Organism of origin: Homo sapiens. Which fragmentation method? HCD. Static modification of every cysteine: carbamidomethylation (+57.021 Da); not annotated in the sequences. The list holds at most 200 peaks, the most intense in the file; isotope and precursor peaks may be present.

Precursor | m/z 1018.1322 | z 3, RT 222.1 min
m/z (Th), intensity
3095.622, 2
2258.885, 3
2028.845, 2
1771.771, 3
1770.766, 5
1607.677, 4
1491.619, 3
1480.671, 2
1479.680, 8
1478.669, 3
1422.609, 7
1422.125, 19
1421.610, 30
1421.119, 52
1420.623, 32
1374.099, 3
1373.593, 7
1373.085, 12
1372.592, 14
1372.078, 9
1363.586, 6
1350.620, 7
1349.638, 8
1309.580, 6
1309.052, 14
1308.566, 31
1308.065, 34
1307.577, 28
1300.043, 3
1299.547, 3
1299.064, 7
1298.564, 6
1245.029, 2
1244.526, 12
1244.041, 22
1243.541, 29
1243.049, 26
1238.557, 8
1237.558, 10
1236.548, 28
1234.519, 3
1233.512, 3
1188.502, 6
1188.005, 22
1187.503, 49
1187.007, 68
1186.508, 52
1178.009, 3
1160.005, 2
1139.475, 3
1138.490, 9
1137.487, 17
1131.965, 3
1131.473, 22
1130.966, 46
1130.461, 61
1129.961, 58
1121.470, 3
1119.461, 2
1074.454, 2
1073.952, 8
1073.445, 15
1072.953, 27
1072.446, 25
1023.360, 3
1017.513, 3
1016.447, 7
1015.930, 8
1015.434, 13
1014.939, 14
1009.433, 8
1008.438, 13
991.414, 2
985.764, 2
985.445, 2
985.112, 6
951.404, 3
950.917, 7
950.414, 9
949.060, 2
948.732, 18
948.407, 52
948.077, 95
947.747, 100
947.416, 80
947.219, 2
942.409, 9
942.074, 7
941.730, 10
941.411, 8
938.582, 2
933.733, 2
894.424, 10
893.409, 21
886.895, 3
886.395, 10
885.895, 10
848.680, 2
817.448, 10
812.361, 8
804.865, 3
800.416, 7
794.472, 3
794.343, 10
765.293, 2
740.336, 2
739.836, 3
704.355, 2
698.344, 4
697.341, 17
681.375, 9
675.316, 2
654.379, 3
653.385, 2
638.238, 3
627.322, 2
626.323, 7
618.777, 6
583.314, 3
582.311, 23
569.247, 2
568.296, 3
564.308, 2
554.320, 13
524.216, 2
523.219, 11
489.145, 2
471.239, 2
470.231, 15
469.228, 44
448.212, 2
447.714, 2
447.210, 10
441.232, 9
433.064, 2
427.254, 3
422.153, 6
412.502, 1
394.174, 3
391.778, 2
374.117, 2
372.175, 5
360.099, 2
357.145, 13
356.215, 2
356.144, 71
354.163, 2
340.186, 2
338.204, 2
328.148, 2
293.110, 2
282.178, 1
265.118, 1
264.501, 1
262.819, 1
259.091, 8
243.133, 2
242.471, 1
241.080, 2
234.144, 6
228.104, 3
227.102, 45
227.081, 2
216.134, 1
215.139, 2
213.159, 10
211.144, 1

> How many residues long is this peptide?
The peptide is 25 residues long.

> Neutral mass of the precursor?
Evaluating 3 × (m/z − 1.00728) gives 3051.375 Da.

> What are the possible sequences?
VLPEELLDDEEYEEIVEDVRDECSK
Assignment confidence: 0.99
Other possibilities: none

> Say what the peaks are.
234.144 -> y2, 394.174 -> y3, 523.219 -> y4, 638.238 -> y5, 794.343 -> y6, 893.409 -> y7, 447.210 -> y7++, 1008.438 -> y8, 1137.487 -> y9, 569.247 -> y9++, 1236.548 -> y10, 618.777 -> y10++, 1349.638 -> y11, 675.316 -> y11++, 1478.669 -> y12, 739.836 -> y12++, 1770.766 -> y14, 885.895 -> y14++, 950.414 -> y15++, 2028.845 -> y16, 1014.939 -> y16++, 1072.446 -> y17++, 2258.885 -> y18, 1129.961 -> y18++, 1186.508 -> y19++, 1243.049 -> y20++, 1307.577 -> y21++, 1372.078 -> y22++, 1420.623 -> y23++, 947.416 -> y23+++, 985.112 -> y24+++, 213.159 -> b2, 568.296 -> b5, 681.375 -> b6, 794.472 -> b7, 216.134 -> y2-H2O, 991.414 -> y8-NH3, 1119.461 -> y9-H2O, 941.411 -> y15-H2O++, 1121.470 -> y18-NH3++, 1178.009 -> y19-NH3++, 1298.564 -> y21-H2O++, 1363.586 -> y22-NH3++, 653.385 -> a6, 211.144 -> internal-LP, 215.139 -> internal-EL-CO, 227.102 -> internal-PE, 241.080 -> internal-EE-H2O, 243.133 -> internal-EL, 259.091 -> internal-EE, 265.118 -> internal-EY-CO, 293.110 -> internal-EY, 338.204 -> internal-ELL-H2O, 340.186 -> internal-LPE, 354.163 -> internal-EEL-H2O, 356.144 -> internal-PEE, 356.215 -> internal-ELL, 372.175 -> internal-EEL, 374.117 -> internal-DEE, 422.153 -> internal-EEY, 469.228 -> internal-LPEE, 489.145 -> internal-DDEE, 582.311 -> internal-PEELL, 697.341 -> internal-PEELLD, 228.104 -> internal-PE M+1, 357.145 -> internal-PEE M+1, 447.714 -> y7++ M+1, 448.212 -> y7++ M+2, 470.231 -> internal-LPEE M+1, 583.314 -> internal-PEELL M+1, 698.344 -> internal-PEELLD M+1, 740.336 -> y12++ M+1, 886.395 -> y14++ M+1, 886.895 -> y14++ M+2, 947.747 -> y23+++ M+1, 948.077 -> y23+++ M+2, 948.407 -> y23+++ M+3, 950.917 -> y15++ M+1, 985.445 -> y24+++ M+1, 1009.433 -> y8 M+1, 1015.434 -> y16++ M+1, 1015.930 -> y16++ M+2, 1072.953 -> y17++ M+1, 1130.461 -> y18++ M+1, 1130.966 -> y18++ M+2, 1131.473 -> y18++ M+3, 1138.490 -> y9 M+1, 1187.007 -> y19++ M+1, 1187.503 -> y19++ M+2, 1188.005 -> y19++ M+3, 1237.558 -> y10 M+1, 1238.557 -> y10 M+2, 1243.541 -> y20++ M+1, 1244.041 -> y20++ M+2, 1299.064 -> y21-H2O++ M+1, 1421.119 -> y23++ M+1, 1421.610 -> y23++ M+2, 1771.771 -> y14 M+1